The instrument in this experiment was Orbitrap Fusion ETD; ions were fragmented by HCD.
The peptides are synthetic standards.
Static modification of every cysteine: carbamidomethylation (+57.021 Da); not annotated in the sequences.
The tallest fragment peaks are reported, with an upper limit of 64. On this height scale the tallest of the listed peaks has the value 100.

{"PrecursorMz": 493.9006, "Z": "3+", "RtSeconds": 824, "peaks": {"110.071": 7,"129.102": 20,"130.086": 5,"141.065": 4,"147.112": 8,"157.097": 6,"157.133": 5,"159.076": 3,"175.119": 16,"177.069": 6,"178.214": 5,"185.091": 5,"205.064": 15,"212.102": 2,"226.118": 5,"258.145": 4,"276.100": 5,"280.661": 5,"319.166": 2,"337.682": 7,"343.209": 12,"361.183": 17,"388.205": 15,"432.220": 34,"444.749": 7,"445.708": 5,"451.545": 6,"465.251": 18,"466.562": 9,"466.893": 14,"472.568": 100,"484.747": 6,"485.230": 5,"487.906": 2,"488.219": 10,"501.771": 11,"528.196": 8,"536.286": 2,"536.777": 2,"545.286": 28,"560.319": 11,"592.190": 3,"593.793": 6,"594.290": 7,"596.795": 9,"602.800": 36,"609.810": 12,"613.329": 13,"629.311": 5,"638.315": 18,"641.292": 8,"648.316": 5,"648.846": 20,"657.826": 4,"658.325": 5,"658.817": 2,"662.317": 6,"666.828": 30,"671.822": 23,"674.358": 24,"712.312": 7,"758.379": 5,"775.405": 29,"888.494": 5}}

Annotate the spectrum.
{"175.119": "y1 +R", "361.183": "y3 +GE", "432.220": "y4 +A", "560.319": "y5 +K", "280.661": "y5(2+)", "674.358": "y6 +N", "337.682": "y6(2+)", "775.405": "y7 +T", "388.205": "y7(2+)", "888.494": "y8 +I", "444.749": "y8(2+)", "501.771": "y9(2+) +N", "545.286": "y10(2+) +S", "602.800": "y11(2+) +D", "638.315": "y12(2+) +A", "666.828": "y13(2+) +G", "205.064": "b2 +M(+15.99)G", "276.100": "b3 +A", "758.379": "y7-NH3", "536.286": "y10-H2O(2+)", "536.777": "y10-NH3(2+)", "593.793": "y11-H2O(2+)", "594.290": "y11-NH3(2+)", "629.311": "y12-H2O(2+)", "657.826": "y13-H2O(2+)", "141.065": "b2-CH4SO", "212.102": "b3-CH4SO", "641.292": "b7-CH4SO", "177.069": "a2", "472.568": "parent-CH4SO(3+)", "658.325": "y13-H2O(2+) M+1", "658.817": "y13-H2O(2+) M+2"}

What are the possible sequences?
M(+15.99)GADSNITNKAGER (99%)

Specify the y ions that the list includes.
y1, y3, y4, y5, y6, y7, y8, y9, y10, y11, y12 and y13.

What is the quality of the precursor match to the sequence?
We calculate m/z 493.9001, so the error is +1.1 ppm.